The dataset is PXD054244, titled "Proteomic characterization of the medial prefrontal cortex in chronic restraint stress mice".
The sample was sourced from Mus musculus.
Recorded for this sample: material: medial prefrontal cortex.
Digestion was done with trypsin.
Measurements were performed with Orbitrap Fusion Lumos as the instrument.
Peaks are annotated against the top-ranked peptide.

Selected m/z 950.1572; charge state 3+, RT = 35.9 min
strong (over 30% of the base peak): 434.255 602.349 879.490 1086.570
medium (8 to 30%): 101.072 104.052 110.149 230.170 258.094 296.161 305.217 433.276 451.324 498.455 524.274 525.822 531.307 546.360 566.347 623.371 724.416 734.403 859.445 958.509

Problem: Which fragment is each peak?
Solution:
m/z 451.324: y1
m/z 566.347: y2
m/z 623.371: y3
m/z 724.416: y4
m/z 434.255: b1
m/z 531.307: b2
m/z 602.349: b3
m/z 859.445: b5
m/z 958.509: b6
m/z 1086.570: b7
m/z 258.094: PC[Carbamidomethyl] internal
m/z 296.161: PPT internal
m/z 524.274: PPTVE internal
m/z 101.072: immonium Q
m/z 104.052: immonium M
m/z 305.217: intact tag

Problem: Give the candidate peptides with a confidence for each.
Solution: [TMTpro]-EPAPC[Carbamidomethyl]VQPPTVEANAMQTGDK[TMTpro]
Est. probability: 0.99

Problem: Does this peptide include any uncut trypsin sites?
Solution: No site was missed.

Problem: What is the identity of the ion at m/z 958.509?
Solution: The signal at m/z 958.509 is annotated b6: the first 6 residues (EPAPCV), charge 1+.

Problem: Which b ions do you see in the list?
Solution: b1, b2, b3, b5, b6 and b7.